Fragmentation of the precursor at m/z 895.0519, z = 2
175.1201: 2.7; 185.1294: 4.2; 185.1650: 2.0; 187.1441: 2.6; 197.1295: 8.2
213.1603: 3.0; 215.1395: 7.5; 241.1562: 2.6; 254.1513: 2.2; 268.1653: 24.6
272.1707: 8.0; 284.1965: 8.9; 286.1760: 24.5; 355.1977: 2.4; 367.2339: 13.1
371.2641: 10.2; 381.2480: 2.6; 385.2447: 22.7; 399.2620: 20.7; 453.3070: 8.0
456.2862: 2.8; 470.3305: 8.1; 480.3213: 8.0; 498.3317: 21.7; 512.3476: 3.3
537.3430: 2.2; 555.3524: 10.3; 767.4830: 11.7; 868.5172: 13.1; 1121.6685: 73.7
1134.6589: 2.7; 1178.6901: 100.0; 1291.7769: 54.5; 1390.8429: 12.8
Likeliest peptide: LTALVIGPGVTPTVVVPR
Probability: 75%
Next best: LTALVLGPGVTPTVVVPR (25%)
Precursor neutral mass: 1788.089 Da
Peak annotations (best match): 175.1201 [y1] | 185.1294 [internal AL] | 185.1650 [internal LV-CO] | 187.1441 [a2] | 197.1295 [b2-H2O] | 213.1603 [internal LV] | 215.1395 [b2] | 254.1513 [internal PGV] | 268.1653 [b3-H2O] | 272.1707 [y2] | 284.1965 [internal ALV] | 286.1760 [b3] | 355.1977 [internal PGVT] | 367.2339 [internal VIGP] | 371.2641 [a4] | 381.2480 [b4-H2O] | 385.2447 [internal TALV] | 399.2620 [b4] | 480.3213 [b5-H2O] | 498.3317 [b5] | 767.4830 [y7] | 868.5172 [y8] | 1121.6685 [y11] | 1178.6901 [y12] | 1291.7769 [y13] | 1390.8429 [y14]

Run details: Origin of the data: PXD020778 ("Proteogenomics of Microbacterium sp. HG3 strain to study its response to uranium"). Organism(s): Microbacterium sp. Experimental condition: strain: HG3. The enzyme used for digestion was trypsin. For these measurements the instrument was Q Exactive HF.